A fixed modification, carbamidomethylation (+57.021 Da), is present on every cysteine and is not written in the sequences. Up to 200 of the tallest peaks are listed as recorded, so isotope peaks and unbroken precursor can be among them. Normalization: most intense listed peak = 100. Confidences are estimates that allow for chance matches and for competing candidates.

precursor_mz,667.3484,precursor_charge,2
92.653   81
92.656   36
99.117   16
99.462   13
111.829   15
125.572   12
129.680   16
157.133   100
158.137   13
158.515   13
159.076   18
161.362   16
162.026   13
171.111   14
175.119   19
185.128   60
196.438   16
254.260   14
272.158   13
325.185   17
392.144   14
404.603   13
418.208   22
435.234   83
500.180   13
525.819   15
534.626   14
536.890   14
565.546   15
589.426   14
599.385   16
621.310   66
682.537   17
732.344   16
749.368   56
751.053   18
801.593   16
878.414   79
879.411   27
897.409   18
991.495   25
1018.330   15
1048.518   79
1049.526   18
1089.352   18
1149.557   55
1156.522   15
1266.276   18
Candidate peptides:
1. ALTGIEQWPYR: secure, 99%
PTMs: none | Molecular formula: C62H92N16O17 | Calculated mass: 1332.6826 Da | Explained intensity: 60% | Bond coverage: 8 of 10 | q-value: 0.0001 | Protein: T-complex protein 1 subunit gamma (CCT3, A0A671URF2) | Measured neutral mass: 1332.682 Da | Stretches of unproven order: A1-L2, P9-Y10
Peaks accounted for:
- a2, 157.133
- a2 13C, 158.137
- internal TG, 159.076
- internal GI, 171.111
- y1, 175.119
- b2, 185.128
- internal LTG, 272.158
- b4-H2O, 325.185
- y3-NH3, 418.208
- y3, 435.234
- y4, 621.310
- y5-NH3, 732.344
- y5, 749.368
- y6, 878.414
- y6 13C, 879.411
- y7, 991.495
- y8, 1048.518
- y8 13C, 1049.526
- y9, 1149.557

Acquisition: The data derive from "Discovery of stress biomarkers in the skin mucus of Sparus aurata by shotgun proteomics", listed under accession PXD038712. Material from Sparus aurata was analysed. Recorded for this sample: material: skin mucus; treatment: hypoxia. Protease: trypsin. The mass spectrometer used for acquisition was Q Exactive.